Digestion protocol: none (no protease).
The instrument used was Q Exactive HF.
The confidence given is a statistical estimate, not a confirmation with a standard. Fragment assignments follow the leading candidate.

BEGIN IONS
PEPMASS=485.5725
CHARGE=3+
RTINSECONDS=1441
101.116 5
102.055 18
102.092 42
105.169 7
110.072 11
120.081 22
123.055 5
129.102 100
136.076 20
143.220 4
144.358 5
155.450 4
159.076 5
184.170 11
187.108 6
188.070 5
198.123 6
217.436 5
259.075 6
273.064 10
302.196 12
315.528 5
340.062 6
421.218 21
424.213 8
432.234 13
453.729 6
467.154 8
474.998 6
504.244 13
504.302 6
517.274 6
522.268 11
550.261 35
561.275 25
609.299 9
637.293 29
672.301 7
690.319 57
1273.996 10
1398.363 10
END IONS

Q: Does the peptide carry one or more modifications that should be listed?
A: No reportable modification.

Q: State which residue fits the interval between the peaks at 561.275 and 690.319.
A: The spacing of 129.044 matches glutamate (E), whose residue mass is 129.043.

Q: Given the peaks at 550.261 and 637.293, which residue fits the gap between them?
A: A residue mass of 87.032, that of serine (S), matches the observed gap of 87.032.

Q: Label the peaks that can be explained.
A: [(432.234, "y3 +ARW"), (561.275, "y4 +E"), (690.319, "y5 +E"), (421.218, "b3 +RTY"), (550.261, "b4 +E"), (637.293, "b5 +S"), (522.268, "a4"), (609.299, "a5"), (102.055, "Imm-E"), (136.076, "Imm-Y")]

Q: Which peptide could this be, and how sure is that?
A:
1. RTYESKEEARW, probability 99%

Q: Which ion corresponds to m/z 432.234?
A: Assignment for m/z 432.234: y3, i.e. the last 3 residues (ARW), charge 1+.

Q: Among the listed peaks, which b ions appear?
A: b3, b4 and b5.

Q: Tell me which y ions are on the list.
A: y3, y4 and y5.